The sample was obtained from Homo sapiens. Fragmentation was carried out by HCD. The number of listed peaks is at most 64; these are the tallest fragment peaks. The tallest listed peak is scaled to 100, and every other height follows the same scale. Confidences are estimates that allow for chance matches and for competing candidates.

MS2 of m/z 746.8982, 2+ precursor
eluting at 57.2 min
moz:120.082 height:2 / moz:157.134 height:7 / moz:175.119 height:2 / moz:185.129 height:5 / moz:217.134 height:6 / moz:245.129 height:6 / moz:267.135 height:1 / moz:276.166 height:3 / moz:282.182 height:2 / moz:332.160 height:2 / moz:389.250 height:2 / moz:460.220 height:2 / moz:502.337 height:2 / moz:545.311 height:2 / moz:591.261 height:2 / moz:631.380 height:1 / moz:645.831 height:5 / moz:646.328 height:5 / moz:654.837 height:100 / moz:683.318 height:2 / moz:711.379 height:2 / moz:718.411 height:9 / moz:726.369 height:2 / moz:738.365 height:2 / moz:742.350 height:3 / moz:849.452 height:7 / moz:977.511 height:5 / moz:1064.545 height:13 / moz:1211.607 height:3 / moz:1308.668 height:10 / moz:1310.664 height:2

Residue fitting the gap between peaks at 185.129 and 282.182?
Peak-to-peak difference 97.053; matches proline (P), residue mass 97.053.

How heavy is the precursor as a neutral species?
1491.782 Da [(m/z − 1.00728) × 2].

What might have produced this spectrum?
ALPFSQMSELLTR - 99%

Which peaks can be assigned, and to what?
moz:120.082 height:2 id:Imm-F / moz:157.134 height:7 id:a2 / moz:175.119 height:2 id:y1 / moz:185.129 height:5 id:b2 / moz:217.134 height:6 id:internal-PF-CO / moz:245.129 height:6 id:internal-PF / moz:267.135 height:1 id:? / moz:276.166 height:3 id:y2 / moz:282.182 height:2 id:b3 / moz:332.160 height:2 id:internal-PFS / moz:389.250 height:2 id:y3 / moz:460.220 height:2 id:internal-PFSQ / moz:502.337 height:2 id:y4 / moz:545.311 height:2 id:? / moz:591.261 height:2 id:internal-PFSQM / moz:631.380 height:1 id:y5 / moz:645.831 height:5 id:y11-H2O²⁺ / moz:646.328 height:5 id:y11-NH3²⁺ / moz:654.837 height:100 id:y11²⁺ / moz:683.318 height:2 id:? / moz:711.379 height:2 id:y12²⁺ / moz:718.411 height:9 id:y6 / moz:726.369 height:2 id:? / moz:738.365 height:2 id:? / moz:742.350 height:3 id:? / moz:849.452 height:7 id:y7 / moz:977.511 height:5 id:y8 / moz:1064.545 height:13 id:y9 / moz:1211.607 height:3 id:y10 / moz:1308.668 height:10 id:y11 / moz:1310.664 height:2 id:?